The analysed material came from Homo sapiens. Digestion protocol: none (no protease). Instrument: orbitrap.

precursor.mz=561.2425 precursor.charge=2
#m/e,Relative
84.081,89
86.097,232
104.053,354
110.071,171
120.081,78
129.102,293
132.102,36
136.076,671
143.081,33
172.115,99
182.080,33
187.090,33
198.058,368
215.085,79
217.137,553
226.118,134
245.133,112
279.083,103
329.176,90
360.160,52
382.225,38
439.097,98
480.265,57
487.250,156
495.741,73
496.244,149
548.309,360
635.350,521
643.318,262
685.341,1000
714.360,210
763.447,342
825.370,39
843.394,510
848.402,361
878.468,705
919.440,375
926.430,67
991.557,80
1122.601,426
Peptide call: M[Oxidation]MEAFASRY
Certainty: 60%
Other candidates: MM[Oxidation]EAFASRY, probability 40%
The doubt is over which residue is modified.
Protein match: Cytohesin-3 (CYTH3, O43739) | Residues: 168-176 | Observed mass: 1120.470 Da
Fragment ions (best match): 104.053 imm. M, 120.081 imm. F, 136.076 imm. Y, 182.080 y1, 215.085 b2-CH4SO, 279.083 b2, 496.244 y4, 643.318 y5, 714.360 y6, 843.394 y7
Likely interfering peptide: MLDKSPIRY, charge 2, m/z 561.80; its peaks: 245.133 b2, 360.160 b3, 635.350 y5, 763.447 y6, 878.468 y7, 991.557 y8